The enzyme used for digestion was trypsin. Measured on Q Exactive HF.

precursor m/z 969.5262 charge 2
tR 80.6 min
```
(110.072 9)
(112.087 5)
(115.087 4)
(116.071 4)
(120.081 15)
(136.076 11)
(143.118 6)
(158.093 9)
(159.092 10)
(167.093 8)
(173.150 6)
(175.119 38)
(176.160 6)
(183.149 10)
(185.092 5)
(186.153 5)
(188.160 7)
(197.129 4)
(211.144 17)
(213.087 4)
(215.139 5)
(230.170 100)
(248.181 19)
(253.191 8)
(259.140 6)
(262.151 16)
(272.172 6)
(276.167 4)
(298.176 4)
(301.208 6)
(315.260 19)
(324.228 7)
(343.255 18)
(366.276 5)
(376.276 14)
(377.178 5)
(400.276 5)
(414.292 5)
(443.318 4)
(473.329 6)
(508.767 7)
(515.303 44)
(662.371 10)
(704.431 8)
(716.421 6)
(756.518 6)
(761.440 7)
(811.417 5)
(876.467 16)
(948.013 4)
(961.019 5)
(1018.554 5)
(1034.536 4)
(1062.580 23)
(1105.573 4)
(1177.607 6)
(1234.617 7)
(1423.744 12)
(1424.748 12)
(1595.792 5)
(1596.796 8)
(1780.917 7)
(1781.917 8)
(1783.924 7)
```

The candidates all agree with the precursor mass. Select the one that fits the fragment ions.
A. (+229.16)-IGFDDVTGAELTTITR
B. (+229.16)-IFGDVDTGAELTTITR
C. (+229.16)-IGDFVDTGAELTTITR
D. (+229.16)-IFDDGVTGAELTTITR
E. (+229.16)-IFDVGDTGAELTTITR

C: (+229.16)-IGDFVDTGAELTTITR. Count the b and y ions that match: 12 for A, 13 for B, 16 for C, 10 for D and 12 for E.

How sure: near certain
Assigned peaks:
175.119 → y1
276.167 → y2
704.431 → y6
1062.580 → y10
1177.607 → y11
1423.744 → y13
1595.792 → y15
343.255 → b1
400.276 → b2
515.303 → b3
662.371 → b4
761.440 → b5
876.467 → b6
1034.536 → b8
1105.573 → b9
1234.617 → b10
158.093 → y1-NH3
259.140 → y2-NH3
315.260 → a1
961.019 → prec-NH3(2+)
112.087 → imm. R-NH3
120.081 → imm. F
230.170 → tag ion
1424.748 → y13 iso1
1596.796 → y15 iso1